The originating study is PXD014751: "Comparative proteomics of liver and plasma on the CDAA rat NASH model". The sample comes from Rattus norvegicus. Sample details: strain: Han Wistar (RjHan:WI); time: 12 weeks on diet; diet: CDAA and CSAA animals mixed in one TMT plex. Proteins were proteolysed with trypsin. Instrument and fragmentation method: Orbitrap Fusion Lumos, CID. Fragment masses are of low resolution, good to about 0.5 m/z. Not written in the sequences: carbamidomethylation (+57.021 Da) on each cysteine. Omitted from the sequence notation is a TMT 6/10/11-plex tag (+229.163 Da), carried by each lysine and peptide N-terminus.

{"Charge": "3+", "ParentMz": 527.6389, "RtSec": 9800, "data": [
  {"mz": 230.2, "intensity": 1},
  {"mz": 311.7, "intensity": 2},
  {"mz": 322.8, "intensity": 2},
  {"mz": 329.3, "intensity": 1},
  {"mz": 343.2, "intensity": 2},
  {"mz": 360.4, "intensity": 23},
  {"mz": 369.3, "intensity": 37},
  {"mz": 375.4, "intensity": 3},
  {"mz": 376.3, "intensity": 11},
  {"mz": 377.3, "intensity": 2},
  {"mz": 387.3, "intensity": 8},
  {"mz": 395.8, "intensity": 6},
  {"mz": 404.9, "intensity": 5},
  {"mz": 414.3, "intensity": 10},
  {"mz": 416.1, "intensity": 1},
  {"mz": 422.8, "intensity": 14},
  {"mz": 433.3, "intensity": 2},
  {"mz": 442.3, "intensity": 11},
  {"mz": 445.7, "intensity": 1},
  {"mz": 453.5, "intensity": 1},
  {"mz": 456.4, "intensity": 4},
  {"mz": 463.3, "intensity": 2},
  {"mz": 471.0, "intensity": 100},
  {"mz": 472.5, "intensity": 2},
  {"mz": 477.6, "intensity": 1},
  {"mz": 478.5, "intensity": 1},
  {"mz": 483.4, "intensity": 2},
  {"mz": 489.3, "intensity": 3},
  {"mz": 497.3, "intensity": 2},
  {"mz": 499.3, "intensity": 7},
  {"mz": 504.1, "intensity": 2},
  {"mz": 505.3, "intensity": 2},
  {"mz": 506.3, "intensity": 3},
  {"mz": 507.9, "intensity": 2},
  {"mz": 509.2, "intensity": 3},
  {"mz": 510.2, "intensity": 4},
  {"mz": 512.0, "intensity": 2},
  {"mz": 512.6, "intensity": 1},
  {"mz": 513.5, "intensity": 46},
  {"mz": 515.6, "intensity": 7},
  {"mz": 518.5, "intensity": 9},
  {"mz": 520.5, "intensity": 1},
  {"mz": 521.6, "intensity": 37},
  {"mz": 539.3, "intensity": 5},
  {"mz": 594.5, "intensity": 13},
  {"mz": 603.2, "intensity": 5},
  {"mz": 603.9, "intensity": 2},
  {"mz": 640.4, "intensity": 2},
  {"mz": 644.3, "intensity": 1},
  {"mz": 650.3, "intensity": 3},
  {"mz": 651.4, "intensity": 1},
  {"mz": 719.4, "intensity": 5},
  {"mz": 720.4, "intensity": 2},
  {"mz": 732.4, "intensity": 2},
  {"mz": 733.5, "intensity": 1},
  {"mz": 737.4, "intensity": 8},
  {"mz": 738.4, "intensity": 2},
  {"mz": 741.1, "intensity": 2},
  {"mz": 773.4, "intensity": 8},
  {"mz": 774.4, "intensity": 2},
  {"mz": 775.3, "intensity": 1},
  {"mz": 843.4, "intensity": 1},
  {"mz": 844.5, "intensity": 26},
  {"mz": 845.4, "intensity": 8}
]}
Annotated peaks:
m/z 376.3: y1
m/z 539.3: y2
m/z 737.4: y4
m/z 369.3: y4^2
m/z 404.9: y5^2
m/z 773.4: b5
m/z 387.3: b5^2
m/z 844.5: b6
m/z 422.8: b6^2
m/z 471.0: b7^2
m/z 719.4: y4-H2O
m/z 594.5: b9-H2O^2
m/z 377.3: y1+i
m/z 720.4: y4-H2O+i
m/z 738.4: y4+i
m/z 774.4: b5+i
m/z 845.4: b6+i
Best candidate: LPGFEAPTYK (99%)
Modifications: only the fixed ones | Calculated mass: 1579.9016 Da | Explained intensity: 52% | From protein: 4-hydroxyphenylpyruvate dioxygenase (Hpd, P32755) | Residues: 157-166 | Species: Rattus norvegicus | Order not fixed by the main ion series: L1-E5